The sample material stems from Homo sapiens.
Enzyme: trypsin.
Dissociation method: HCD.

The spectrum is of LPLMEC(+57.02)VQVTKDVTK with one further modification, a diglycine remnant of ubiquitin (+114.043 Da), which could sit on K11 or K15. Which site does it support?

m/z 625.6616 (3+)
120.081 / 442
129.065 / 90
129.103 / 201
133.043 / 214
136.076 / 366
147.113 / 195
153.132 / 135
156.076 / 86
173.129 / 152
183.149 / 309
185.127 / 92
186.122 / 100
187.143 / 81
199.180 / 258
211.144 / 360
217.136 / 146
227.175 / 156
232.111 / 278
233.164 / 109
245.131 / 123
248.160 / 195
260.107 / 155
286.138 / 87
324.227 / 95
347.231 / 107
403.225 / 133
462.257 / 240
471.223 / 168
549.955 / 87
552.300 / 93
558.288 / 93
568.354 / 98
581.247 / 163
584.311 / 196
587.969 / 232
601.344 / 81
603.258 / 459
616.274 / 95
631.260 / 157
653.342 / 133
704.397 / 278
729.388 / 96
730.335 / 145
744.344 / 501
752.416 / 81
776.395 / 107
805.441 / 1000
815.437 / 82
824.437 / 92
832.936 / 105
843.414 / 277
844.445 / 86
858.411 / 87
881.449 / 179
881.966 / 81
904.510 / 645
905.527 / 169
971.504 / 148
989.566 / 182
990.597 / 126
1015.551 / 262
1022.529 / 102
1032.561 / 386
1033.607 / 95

y1 at 147.113, y2 at 248.160 and y4 at 462.257: consistent with K11, not with K15. The modified residue is K11: LPLMEC(+57.02)VQVTK(+114.04)DVTK.

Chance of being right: 99%
What each peak is: 129.103 = y1-H2O, 133.043 = imm. C(cam), 147.113 = y1, 183.149 = a2, 211.144 = b2, 217.136 = int LM-CO, 232.111 = int C(+57.02)V-CO, 245.131 = int LM, 248.160 = y2, 260.107 = int C(+57.02)V, 324.227 = b3, 347.231 = y3, 403.225 = y6²⁺, 462.257 = y4, 471.223 = int PLME, 558.288 = int VTK(+114.04)D, 584.311 = b5, 587.969 = y14³⁺, 631.260 = int PLMEC(+57.02), 704.397 = y5, 730.335 = int PLMEC(+57.02)V, 744.344 = b6, 805.441 = y6, 832.936 = y13²⁺, 843.414 = b7, 881.449 = y14²⁺, 904.510 = y7, 905.527 = y7+i, 1015.551 = y8-NH3, 1032.561 = y8